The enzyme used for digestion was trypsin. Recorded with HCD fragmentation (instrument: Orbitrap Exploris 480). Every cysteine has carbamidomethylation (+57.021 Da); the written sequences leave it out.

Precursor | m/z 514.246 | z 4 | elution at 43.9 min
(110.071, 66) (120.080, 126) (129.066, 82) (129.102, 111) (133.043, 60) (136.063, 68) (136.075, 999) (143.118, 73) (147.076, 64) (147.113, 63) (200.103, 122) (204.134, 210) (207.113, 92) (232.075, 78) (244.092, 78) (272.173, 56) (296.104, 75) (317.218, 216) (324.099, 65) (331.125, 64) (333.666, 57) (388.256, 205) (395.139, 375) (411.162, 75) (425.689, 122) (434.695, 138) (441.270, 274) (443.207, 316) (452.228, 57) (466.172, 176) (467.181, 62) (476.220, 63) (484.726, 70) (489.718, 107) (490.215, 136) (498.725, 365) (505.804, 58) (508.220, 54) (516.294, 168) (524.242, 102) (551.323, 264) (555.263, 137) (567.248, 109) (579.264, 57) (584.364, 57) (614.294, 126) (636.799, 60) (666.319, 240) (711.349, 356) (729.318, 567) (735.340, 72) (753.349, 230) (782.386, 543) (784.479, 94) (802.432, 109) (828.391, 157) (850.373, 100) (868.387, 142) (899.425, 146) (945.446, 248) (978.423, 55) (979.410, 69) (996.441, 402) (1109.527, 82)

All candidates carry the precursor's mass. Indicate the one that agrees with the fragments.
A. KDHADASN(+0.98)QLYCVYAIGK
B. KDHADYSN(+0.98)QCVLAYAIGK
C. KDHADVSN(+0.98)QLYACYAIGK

C fits best.

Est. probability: 0.98
Marked peaks:
147.113: y1
204.134: y2
317.218: y3
388.256: y4
551.323: y5
711.349: y6
782.386: y7
945.446: y8
452.228: b4
567.248: b5
666.319: b6
333.666: b6++
753.349: b7
868.387: b8
434.695: b8++
996.441: b9
498.725: b9++
1109.527: b10
555.263: b10++
636.799: b11++
129.102: y1-H2O
828.391: y15-H2O++
735.340: b7-H2O
850.373: b8-H2O
425.689: b8-H2O++
978.423: b9-H2O
979.410: b9-NH3
489.718: b9-H2O++
490.215: b9-NH3++
232.075: AC internal
244.092: N(+0.98)Q internal
324.099: CY internal
331.125: SN(+0.98)Q internal
395.139: YAC internal
508.220: LYAC internal
110.071: immonium H
133.043: immonium C(cam)
136.075: immonium Y